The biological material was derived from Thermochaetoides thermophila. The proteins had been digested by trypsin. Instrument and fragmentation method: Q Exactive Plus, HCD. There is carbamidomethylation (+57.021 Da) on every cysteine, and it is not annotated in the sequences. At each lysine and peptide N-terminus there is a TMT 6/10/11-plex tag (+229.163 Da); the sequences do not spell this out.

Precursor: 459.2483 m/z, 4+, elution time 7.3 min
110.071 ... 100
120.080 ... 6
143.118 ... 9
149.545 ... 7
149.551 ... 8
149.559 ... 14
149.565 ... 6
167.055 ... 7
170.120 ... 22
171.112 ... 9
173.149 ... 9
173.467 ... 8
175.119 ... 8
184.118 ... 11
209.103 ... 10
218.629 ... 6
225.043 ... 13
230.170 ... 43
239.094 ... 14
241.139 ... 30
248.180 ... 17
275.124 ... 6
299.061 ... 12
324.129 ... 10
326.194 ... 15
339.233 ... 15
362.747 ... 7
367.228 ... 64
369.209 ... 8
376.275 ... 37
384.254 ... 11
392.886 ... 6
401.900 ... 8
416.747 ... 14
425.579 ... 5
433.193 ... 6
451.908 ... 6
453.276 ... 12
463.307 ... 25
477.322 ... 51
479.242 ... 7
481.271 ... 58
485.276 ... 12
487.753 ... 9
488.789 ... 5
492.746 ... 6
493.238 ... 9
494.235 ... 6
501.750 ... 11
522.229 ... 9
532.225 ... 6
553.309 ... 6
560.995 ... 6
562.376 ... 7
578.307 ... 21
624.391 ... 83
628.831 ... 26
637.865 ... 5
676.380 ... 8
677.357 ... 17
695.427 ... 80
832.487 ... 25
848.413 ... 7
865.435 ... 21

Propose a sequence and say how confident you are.
HNPTGEHHAFTK [99%]

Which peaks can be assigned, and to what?
m/z 110.071: imm(H)
m/z 624.391: y3
m/z 695.427: y4
m/z 367.228: b1
m/z 481.271: b2
m/z 477.322: y2
m/z 230.170: intact tag
m/z 376.275: y1
m/z 241.139: b2(2+)
m/z 628.831: y9(2+)
m/z 832.487: y5
m/z 578.307: y8(2+)
m/z 865.435: b6
m/z 677.357: y10(2+)
m/z 339.233: a1
m/z 416.747: y5(2+)
m/z 453.276: a2
m/z 485.276: y6(2+)
m/z 501.750: b7(2+)
m/z 184.118: b1(2+)
m/z 209.103: internal HA
m/z 324.129: internal GEH
m/z 522.229: internal PTGEH
m/z 493.238: b7-NH3(2+)
m/z 848.413: b6-NH3
m/z 120.080: imm(F)
m/z 492.746: b7-H2O(2+)
m/z 275.124: internal HH
m/z 451.908: y10(3+)

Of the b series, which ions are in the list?
b1, b2, b6 and b7.

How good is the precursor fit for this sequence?
Calc. m/z 459.2495, error -2.5 ppm.

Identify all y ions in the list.
y1, y2, y3, y4, y5, y6, y8, y9 and y10.

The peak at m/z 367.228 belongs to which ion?
At m/z 367.228 the ion is b1, which denotes the first residue (H), charge 1+.